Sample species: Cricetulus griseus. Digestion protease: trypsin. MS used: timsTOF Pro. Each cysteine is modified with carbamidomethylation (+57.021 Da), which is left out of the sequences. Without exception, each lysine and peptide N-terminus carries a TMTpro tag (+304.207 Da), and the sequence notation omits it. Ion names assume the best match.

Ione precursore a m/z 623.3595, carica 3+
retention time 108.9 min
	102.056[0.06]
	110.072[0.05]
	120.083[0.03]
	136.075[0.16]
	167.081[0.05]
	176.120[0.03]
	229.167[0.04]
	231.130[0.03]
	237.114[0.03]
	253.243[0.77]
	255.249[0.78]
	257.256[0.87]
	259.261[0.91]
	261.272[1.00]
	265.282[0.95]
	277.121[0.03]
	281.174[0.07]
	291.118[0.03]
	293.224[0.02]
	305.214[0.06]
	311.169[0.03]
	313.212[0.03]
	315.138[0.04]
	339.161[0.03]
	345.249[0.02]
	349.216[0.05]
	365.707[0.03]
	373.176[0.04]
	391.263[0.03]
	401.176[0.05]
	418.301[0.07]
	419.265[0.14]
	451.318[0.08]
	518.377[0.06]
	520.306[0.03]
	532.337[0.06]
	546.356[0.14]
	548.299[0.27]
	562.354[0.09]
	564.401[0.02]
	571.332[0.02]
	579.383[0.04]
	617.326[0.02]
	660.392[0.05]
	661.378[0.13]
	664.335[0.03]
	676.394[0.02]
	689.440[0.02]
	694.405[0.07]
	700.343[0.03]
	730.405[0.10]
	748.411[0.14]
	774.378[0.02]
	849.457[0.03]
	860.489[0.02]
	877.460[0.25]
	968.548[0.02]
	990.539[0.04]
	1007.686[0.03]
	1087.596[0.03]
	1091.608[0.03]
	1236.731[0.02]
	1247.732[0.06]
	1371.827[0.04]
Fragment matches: 451.318 -> y1, 579.383 -> y2, 694.405 -> y3, 419.265 -> b1, 548.299 -> b2, 661.378 -> b3, 748.411 -> b4, 877.460 -> b5, 990.539 -> b6, 562.354 -> y2-NH3, 676.394 -> y3-H2O, 730.405 -> b4-H2O, 391.263 -> a1, 520.306 -> a2, 849.457 -> a5, 102.056 -> imm. E, 305.214 -> intact tag
Candidates:
1. NEISEIALDQK (0.99)
Modified residues: only the fixed ones; Molecular formula: C69[13C]14H140N16[15N]4O27; Error: +1.0 ppm; Cleavages seen: 9 of 10; Order not shown by the fragments: A7-L8